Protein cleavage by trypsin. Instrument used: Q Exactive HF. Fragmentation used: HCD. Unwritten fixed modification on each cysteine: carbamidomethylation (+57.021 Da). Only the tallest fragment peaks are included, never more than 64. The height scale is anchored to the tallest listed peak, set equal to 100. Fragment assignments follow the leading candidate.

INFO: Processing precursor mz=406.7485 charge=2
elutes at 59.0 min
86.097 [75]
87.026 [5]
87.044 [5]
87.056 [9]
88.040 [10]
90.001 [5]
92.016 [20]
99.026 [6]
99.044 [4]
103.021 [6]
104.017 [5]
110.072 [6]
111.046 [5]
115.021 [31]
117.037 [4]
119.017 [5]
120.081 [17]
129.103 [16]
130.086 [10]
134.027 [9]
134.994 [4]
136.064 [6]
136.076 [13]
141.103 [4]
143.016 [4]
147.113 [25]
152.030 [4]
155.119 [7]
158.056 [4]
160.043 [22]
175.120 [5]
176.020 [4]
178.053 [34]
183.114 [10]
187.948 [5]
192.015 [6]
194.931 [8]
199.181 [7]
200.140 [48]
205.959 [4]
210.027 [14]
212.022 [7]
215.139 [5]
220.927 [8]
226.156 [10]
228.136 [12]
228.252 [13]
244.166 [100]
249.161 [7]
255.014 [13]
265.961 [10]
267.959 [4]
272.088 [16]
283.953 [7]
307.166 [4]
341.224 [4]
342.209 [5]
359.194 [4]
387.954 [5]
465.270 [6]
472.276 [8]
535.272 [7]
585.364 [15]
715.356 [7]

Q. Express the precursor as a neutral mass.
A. 811.482 Da, from (m/z − 1.00728) × 2.

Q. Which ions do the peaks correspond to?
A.
86.10 imm(L/I)
87.06 a_1
88.04 imm(D)
129.10 y_1-H2O
130.09 y_1-NH3
147.11 y_1
200.14 a_2
226.16 y_2-H2O
228.14 b_2
244.17 y_2
341.22 b_3
359.19 y_3
472.28 y_4
585.36 y_5

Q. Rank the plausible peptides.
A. NLLIDPK
Match confidence: 95%

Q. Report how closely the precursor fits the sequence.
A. m/z (calc) = 406.7475; error = +2.6 ppm.

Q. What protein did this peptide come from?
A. T-complex protein 1 subunit gamma (LOC112453251, A0A6J1PKC8, Temnothorax curvispinosus), residues 403 to 409 (not unique: other genes encoding it, 4).

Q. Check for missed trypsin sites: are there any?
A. No missed cleavages.

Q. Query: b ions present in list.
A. b2 and b3.